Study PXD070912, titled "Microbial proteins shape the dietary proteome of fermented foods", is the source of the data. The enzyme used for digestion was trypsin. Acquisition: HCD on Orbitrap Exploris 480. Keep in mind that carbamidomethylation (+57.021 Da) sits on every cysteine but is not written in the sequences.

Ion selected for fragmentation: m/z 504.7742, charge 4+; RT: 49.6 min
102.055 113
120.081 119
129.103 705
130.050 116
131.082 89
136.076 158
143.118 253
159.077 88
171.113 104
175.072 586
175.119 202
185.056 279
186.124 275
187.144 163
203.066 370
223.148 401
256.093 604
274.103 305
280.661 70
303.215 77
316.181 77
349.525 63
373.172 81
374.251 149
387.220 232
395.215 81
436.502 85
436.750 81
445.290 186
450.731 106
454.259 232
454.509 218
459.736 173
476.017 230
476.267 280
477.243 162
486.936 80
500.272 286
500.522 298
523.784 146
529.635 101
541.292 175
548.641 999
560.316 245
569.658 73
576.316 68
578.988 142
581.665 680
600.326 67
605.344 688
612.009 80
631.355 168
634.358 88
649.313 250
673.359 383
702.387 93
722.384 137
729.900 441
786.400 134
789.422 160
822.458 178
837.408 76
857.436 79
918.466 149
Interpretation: DSAVGKLGELKESAADAAKR 99%
Elemental formula: C84H146N26O31
Calculated monoisotopic mass: 2015.0647 Da
Matched intensity: 82%
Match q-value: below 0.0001
Neutral mass: 2015.068 Da
Residues the ladder does not order: G8-E9
What each peak is: 548.641 y(16)^3 | 605.344 y(18)^3 | 581.665 y(17)^3 | 256.093 b(3)-18 | 175.072 a(2) | 729.900 y(14)^2 | 223.148 y(4)^2 | 673.359 y(13)^2 | 203.066 b(2) | 274.103 b(3) | 500.522 parent-17^4 | 500.272 parent-18^4 | 476.267 y(19)^4+i | 185.056 b(2)-18 | 186.124 GK internal | 143.118 AV-28 internal | 560.316 y(5) | 454.259 y(18)^4 | 387.220 y(11)^3 | 476.017 y(19)^4 | 454.509 y(18)^4+i | 175.119 y(1) | 445.290 y(4) | 822.458 y(16)^2 | 459.736 y(9)^2 | 631.355 y(6) | 789.422 y(8) | 918.466 y(9) | 374.251 y(3) | 523.784 y(10)^2 | 786.400 b(16)^2 | 102.055 imm(E) | 450.731 y(9)-18^2 | 171.113 AV internal | 529.635 y(15)^3 | 702.387 y(7) | 131.082 SA-28 internal | 159.077 SA internal | 634.358 y(19)^3 | 436.502 y(17)^4 | 395.215 y(8)^2 | 436.750 y(17)^4+i | 373.172 b(4) | 486.936 y(14)^3 | 857.436 b(9) | 316.181 y(6)^2 | 303.215 y(2) | 280.661 y(5)^2 | 349.525 y(10)^3